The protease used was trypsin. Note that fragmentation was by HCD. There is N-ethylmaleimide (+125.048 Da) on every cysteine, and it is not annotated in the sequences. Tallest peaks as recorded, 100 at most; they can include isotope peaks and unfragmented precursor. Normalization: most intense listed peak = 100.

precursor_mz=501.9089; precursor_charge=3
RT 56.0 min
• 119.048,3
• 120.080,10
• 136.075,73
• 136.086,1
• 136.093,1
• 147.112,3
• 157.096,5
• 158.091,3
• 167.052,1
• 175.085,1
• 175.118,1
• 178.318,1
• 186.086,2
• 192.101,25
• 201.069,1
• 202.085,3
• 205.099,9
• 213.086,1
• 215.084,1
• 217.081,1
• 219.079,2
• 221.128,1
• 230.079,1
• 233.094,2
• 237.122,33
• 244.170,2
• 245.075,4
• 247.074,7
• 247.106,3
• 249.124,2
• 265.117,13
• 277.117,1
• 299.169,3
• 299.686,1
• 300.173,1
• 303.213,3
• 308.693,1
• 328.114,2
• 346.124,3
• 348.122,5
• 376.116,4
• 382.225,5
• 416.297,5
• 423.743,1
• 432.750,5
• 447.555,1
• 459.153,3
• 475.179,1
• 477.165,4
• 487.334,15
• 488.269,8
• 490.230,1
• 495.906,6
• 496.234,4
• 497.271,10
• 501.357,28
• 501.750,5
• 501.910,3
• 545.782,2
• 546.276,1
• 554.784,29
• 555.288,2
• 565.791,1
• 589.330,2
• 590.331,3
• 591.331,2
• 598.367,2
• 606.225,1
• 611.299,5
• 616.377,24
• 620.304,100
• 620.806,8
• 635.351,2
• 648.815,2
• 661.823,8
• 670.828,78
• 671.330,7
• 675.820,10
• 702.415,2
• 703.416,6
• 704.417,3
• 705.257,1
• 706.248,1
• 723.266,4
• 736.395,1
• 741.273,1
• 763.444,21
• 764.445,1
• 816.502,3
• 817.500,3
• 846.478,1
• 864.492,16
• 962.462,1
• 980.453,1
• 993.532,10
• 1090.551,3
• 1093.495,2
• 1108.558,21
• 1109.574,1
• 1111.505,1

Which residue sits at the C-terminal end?
K, lysine.

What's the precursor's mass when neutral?
1502.705 Da, found by subtracting 1.00728 from the m/z and multiplying the difference by 3.

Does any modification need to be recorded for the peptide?
None to report.

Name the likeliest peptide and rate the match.
YTMDETFEALRK (99%)

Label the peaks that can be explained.
ion	m/z
F immonium	120.080
Y immonium	136.075
y1	147.112
internal TM-28	205.099
internal TM-18	215.084
internal DE-28	217.081
internal MD-28	219.079
internal TF-28	221.128
internal TM	233.094
a2	237.122
y4^2	244.170
internal DE	245.075
internal MD	247.074
b2-18	247.106
internal TF	249.124
b2	265.117
internal FE	277.117
y5-18^2	299.686
y2	303.213
y5^2	308.693
internal DET-18	328.114
internal DET	346.124
internal TMD	348.122
internal MDE	376.116
y6^2	382.225
y3	416.297
y7-18^2	423.743
y7^2	432.750
y11^3	447.555
internal TMDE	477.165
y4	487.334
y8-18^2	488.269
prec-18^3	495.906
prec-17^3	496.234
y8^2	497.271
prec^3	501.910
y9-18^2	545.782
y9-17^2	546.276
y9^2	554.784
y9^2 iso1	555.288
y5-18	598.367
y10-18^2	611.299
y5	616.377
y10^2	620.304
y10^2 iso1	620.806
y11-18^2	661.823
y11^2	670.828
y11^2 iso1	671.330
b6-18	723.266
b6	741.273
y6	763.444
y6 iso1	764.445
y7-18	846.478
y7	864.492
y8	993.532
y9-18	1090.551
y9	1108.558